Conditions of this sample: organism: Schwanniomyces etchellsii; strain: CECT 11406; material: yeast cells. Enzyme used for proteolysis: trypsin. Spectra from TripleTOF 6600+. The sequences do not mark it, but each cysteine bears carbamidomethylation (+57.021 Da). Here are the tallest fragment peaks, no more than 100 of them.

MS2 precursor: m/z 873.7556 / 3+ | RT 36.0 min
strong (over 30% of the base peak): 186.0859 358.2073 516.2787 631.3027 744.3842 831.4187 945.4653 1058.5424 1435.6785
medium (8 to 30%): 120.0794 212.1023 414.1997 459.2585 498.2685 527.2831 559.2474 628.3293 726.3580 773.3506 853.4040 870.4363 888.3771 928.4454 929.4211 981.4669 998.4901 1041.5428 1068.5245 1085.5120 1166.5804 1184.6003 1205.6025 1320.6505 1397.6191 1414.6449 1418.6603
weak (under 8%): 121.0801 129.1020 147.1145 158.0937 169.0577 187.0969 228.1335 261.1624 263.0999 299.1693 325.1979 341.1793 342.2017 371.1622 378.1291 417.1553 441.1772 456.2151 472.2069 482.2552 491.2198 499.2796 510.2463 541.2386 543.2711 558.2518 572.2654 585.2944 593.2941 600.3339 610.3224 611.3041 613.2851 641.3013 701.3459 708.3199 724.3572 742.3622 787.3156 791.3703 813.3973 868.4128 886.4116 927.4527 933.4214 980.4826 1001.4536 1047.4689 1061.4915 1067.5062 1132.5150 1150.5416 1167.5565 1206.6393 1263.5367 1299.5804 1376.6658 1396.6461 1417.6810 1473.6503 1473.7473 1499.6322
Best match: ANLDLTNQQSVDDFLNSLDGTPNK
How sure: 0.99
Formula: C110H175N31O43
Theoretical neutral mass: 2618.2460 Da
Precursor mass error: -0.4 ppm
Bond coverage: 21 of 23
Neutral mass: 2618.245 Da
Order taken from the database: A1-N2, P22-N23
Peaks accounted for:
y1	147.1145
y3	358.2073
y4	459.2585
y5	516.2787
y6	631.3027
y7	744.3842
y8	831.4187
y9	945.4653
y10	1058.5424
y11	1205.6025
y12	1320.6505
y13	1435.6785
b2	186.0859
b3	299.1693
b4	414.1997
b5	527.2831
b6	628.3293
b7	742.3622
b8	870.4363
b9	998.4901
b10	1085.5120
b11	1184.6003
b13	1414.6449
y1-H2O	129.1020
y3-NH3	341.1793
y5-H2O	498.2685
y6-H2O	613.2851
y8-H2O	813.3973
y9-H2O	927.4527
y9-NH3	928.4454
y13-H2O	1417.6810
y13-NH3	1418.6603
b2-NH3	169.0577
b5-NH3	510.2463
b6-H2O	610.3224
b6-NH3	611.3041
b7-H2O	724.3572
b8-NH3	853.4040
b9-H2O	980.4826
b9-NH3	981.4669
b10-H2O	1067.5062
b11-H2O	1166.5804
b11-NH3	1167.5565
b13-H2O	1396.6461
b13-NH3	1397.6191
a2	158.0937
a6	600.3339
internal PN	212.1023
internal NL	228.1335
internal LDL	342.2017
internal DDF	378.1291
F immonium	120.0794